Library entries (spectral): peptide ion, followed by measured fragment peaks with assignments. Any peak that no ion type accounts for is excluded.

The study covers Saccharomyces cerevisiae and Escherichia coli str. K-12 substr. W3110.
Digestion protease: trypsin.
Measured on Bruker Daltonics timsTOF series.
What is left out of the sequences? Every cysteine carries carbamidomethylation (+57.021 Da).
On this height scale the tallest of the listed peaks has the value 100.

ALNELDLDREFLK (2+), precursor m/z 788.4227
mass = 428.216, ab = 2, annotation = b4 / mass = 536.307, ab = 1, annotation = y4 / mass = 656.324, ab = 2, annotation = b6 /
mass = 692.406, ab = 3, annotation = y5 / mass = 696.358, ab = 4, annotation = y11(2+) / mass = 807.440, ab = 1, annotation = y6 /
mass = 920.524, ab = 3, annotation = y7 / mass = 1035.546, ab = 7, annotation = y8 / mass = 1148.627, ab = 5, annotation = y9 /
mass = 1169.579, ab = 3, annotation = b10 / mass = 1288.649, ab = 3, annotation = a11 / mass = 1316.649, ab = 4, annotation = b11 /
mass = 1391.718, ab = 2, annotation = y11 / mass = 1429.744, ab = 1, annotation = b12 / mass = 1504.797, ab = 2, annotation = y12 /
mass = 1575.834, ab = 100, annotation = p
Posterior probability: 99%

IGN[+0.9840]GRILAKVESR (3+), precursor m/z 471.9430
mass = 262.148, ab = 4, annotation = y2 / mass = 386.181, ab = 6, annotation = int. GN[+0.9840]GR / mass = 391.193, ab = 9, annotation = y3 /
mass = 482.240, ab = 4, annotation = b5-NH3 / mass = 490.263, ab = 9, annotation = y4 / mass = 564.845, ab = 23, annotation = y10(2+) /
mass = 612.353, ab = 6, annotation = b6 / mass = 618.362, ab = 7, annotation = y5 / mass = 689.399, ab = 13, annotation = y6 /
mass = 802.479, ab = 10, annotation = y7 / mass = 915.560, ab = 5, annotation = y8 / mass = 1243.723, ab = 9, annotation = y11 /
mass = 1283.706, ab = 13, annotation = y12-NH3 / mass = 1300.731, ab = 100, annotation = y12
Posterior probability: 98%